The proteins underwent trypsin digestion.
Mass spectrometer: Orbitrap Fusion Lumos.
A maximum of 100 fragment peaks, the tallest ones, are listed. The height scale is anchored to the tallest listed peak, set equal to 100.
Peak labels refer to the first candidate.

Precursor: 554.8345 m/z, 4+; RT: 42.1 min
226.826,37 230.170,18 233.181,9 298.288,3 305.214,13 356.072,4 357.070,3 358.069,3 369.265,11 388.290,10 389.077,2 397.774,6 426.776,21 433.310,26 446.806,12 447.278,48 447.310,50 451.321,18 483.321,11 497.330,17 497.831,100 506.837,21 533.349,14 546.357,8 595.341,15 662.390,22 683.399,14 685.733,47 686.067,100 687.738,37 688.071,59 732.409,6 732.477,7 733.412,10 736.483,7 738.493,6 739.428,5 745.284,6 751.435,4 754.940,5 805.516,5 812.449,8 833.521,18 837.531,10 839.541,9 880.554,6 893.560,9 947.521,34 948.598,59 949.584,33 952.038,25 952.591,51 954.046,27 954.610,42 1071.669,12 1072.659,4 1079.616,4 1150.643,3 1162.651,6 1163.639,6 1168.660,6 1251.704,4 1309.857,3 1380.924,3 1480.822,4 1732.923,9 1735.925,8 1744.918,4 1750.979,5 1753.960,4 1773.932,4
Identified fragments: 451.321 (y1 +K(tmtpro)); 893.560 (y5); 447.278 (y5^2); 1079.616 (y7 +AD); 1150.643 (y8 +A); 1251.704 (y9 +T); 369.265 (b1^2 +(tmtpro)-K(tmtpro)); 426.776 (b2^2 +D); 483.321 (b3^2 +L); 662.390 (b7^2); 754.940 (b9^2 +GQ); 433.310 (y1-H2O); 948.598 (b3-NH3); 305.214 (whole tag)
Proposed peptide: (tmtpro)-K(tmtpro)DLTAADGQTRK(tmtpro) 99%
Modified residues: a TMTpro tag on the N-terminus, a TMTpro tag on K1 and a TMTpro tag on K12
Molecular formula: C77[13C]21H169N21[15N]6O29
Monoisotopic mass: 2215.3106 Da
Precursor mass error: -0.8 ppm
Bond coverage: 8 of 11
Observed mass: 2215.309 Da
Residues the ladder does not order: A6-D7, G8-Q9, T10-R11